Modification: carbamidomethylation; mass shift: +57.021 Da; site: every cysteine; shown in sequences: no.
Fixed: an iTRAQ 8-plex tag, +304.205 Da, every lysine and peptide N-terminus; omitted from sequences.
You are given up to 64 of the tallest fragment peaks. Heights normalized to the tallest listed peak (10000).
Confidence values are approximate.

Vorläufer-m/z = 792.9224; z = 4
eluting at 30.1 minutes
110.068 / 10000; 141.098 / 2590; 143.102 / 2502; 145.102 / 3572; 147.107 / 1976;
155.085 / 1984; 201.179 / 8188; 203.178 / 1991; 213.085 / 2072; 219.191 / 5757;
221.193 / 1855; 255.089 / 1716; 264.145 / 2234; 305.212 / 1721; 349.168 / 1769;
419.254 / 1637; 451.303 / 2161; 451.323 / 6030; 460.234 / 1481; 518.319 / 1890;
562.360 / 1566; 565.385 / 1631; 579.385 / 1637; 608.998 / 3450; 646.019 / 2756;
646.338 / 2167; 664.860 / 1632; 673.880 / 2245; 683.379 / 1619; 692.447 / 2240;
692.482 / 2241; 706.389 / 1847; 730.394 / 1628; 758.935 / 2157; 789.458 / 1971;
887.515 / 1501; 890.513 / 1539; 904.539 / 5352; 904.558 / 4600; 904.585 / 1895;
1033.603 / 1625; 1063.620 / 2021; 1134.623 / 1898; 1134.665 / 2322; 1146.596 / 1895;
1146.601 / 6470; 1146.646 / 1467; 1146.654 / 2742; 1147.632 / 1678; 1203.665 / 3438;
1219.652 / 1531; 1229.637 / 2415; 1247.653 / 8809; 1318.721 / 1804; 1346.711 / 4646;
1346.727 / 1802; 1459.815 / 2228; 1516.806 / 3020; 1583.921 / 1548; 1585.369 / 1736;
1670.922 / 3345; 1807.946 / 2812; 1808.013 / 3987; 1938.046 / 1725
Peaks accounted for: y1 = 451.323, y2 = 579.385, y3 = 692.447, y5 = 904.539, y6 = 1033.603, y7 = 1134.623, b1 = 419.254, b2 = 518.319, b4 = 789.458, b7 = 1146.601, b8 = 1247.653, b9 = 1346.727, b10 = 1459.815, b10^2 = 730.394, b11 = 1516.806, b13 = 1670.922, b14 = 1807.946, b15^3 = 646.019, y2-17 = 562.360, y5-17 = 887.515, b8-18 = 1229.637, b9-18^2 = 664.860, a8 = 1219.652, a9 = 1318.721, cleaved tag = 305.212
Putative peptide: NVRDEIDTVLGPGHQVTEPDLQK
How sure: 99%
Formula: C123[13C]14H226N38[15N]2O45 | Error: -13.6 ppm | Intensity explained: 39% | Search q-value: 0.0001 | From protein: Trans-cinnamate 4-monooxygenase (Ahy_B07g087320, A0A444YBS5) | Observed mass: 3167.660 Da | Order not shown by the fragments: R3-D4, E5-D7, P12-G13, P19-D20

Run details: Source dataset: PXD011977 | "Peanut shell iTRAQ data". Species: Arachis hypogaea. Protease for the digest: trypsin. Source instrument: TripleTOF 5600.